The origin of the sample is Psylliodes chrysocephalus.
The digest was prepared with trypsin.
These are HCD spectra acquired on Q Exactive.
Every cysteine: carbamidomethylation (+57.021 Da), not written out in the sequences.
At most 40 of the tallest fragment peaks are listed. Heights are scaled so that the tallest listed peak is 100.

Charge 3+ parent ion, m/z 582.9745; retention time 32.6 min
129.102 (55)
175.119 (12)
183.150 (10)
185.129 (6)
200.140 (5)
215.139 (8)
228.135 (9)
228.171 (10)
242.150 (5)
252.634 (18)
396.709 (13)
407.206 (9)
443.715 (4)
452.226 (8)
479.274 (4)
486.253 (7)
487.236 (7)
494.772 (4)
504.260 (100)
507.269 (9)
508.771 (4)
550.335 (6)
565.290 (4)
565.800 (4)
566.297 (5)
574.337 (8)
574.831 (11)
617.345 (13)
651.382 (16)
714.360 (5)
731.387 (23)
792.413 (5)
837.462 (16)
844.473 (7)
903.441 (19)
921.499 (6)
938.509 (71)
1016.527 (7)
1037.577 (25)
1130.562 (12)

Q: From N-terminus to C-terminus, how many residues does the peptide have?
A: 16 residues in total.

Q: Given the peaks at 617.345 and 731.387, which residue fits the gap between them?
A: Difference 114.042, in line with asparagine (N) (residue mass 114.043).

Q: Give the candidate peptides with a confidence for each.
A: AGLQHPNGQLNIPTMR
Confidence: 0.99

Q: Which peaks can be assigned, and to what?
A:
y1+: 175.119
int. LN-CO: 200.140
int. LN: 228.135
b3+: 242.150
y4++: 252.634
y3+: 407.206
b9-NH3++: 443.715
b9++: 452.226
a5+: 479.274
y4-H2O+: 486.253
y4-NH3+: 487.236
y4+: 504.260
b5+: 507.269
b10++: 508.771
y5+: 617.345
y6-NH3+: 714.360
y6+: 731.387
y7+: 844.473
b9+: 903.441
b10+: 1016.527
b11+: 1130.562

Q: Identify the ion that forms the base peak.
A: That's y4+ at m/z 504.260, in other words the last 4 residues (PTMR), charge 1+.